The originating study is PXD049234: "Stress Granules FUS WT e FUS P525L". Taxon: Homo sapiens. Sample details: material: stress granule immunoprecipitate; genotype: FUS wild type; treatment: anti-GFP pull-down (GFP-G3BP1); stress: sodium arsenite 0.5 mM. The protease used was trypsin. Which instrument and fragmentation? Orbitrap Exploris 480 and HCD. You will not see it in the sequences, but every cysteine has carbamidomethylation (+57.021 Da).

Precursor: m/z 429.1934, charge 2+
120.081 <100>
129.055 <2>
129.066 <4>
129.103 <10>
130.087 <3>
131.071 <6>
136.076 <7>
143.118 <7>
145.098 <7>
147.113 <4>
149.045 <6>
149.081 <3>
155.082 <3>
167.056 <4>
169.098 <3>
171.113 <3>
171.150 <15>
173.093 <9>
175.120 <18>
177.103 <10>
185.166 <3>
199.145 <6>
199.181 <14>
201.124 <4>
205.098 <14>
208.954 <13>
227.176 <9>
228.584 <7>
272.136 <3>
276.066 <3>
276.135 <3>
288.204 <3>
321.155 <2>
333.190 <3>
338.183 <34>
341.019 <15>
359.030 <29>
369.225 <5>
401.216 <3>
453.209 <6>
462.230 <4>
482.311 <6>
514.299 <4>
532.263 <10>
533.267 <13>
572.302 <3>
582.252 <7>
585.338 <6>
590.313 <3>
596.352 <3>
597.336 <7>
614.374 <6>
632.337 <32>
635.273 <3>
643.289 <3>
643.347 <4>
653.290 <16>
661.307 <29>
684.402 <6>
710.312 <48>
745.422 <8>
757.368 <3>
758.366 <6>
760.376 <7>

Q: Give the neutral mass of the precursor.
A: Neutral mass = 2 × (m/z − 1.00728) = 856.372 Da.

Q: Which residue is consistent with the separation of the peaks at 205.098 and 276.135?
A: The spacing comes out at 71.037. That corresponds to alanine (A), residue mass 71.037.

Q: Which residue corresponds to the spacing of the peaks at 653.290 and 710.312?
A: The step is 57.022; glycine (G) has residue mass 57.021 and matches it.

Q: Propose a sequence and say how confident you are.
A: FGAEDYR
Assignment confidence: 99%

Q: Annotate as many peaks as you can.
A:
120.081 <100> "imm(F)"
129.055 <2> "unassigned"
129.066 <4> "int. GA"
129.103 <10> "unassigned"
130.087 <3> "unassigned"
131.071 <6> "unassigned"
136.076 <7> "imm(Y)"
143.118 <7> "unassigned"
145.098 <7> "unassigned"
147.113 <4> "unassigned"
149.045 <6> "unassigned"
149.081 <3> "unassigned"
155.082 <3> "unassigned"
167.056 <4> "unassigned"
169.098 <3> "unassigned"
171.113 <3> "unassigned"
171.150 <15> "unassigned"
173.093 <9> "unassigned"
175.120 <18> "y1"
177.103 <10> "a2"
185.166 <3> "unassigned"
199.145 <6> "unassigned"
199.181 <14> "unassigned"
201.124 <4> "unassigned"
205.098 <14> "b2"
208.954 <13> "unassigned"
227.176 <9> "unassigned"
228.584 <7> "unassigned"
272.136 <3> "unassigned"
276.066 <3> "unassigned"
276.135 <3> "b3"
288.204 <3> "unassigned"
321.155 <2> "y2-NH3"
333.190 <3> "unassigned"
338.183 <34> "y2"
341.019 <15> "unassigned"
359.030 <29> "unassigned"
369.225 <5> "unassigned"
401.216 <3> "unassigned"
453.209 <6> "y3"
462.230 <4> "unassigned"
482.311 <6> "unassigned"
514.299 <4> "unassigned"
532.263 <10> "unassigned"
533.267 <13> "unassigned"
572.302 <3> "unassigned"
582.252 <7> "y4"
585.338 <6> "unassigned"
590.313 <3> "unassigned"
596.352 <3> "unassigned"
597.336 <7> "unassigned"
614.374 <6> "unassigned"
632.337 <32> "unassigned"
635.273 <3> "y5-H2O"
643.289 <3> "unassigned"
643.347 <4> "unassigned"
653.290 <16> "y5"
661.307 <29> "unassigned"
684.402 <6> "unassigned"
710.312 <48> "y6"
745.422 <8> "unassigned"
757.368 <3> "unassigned"
758.366 <6> "unassigned"
760.376 <7> "unassigned"

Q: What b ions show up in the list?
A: b2 and b3.

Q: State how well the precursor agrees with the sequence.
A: With a calculated m/z of 429.1930, the error comes to +0.8 ppm.

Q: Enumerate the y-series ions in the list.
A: y1, y2, y3, y4, y5 and y6.

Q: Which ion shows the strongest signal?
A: m/z 120.081 is imm(F): the immonium ion of phenylalanine.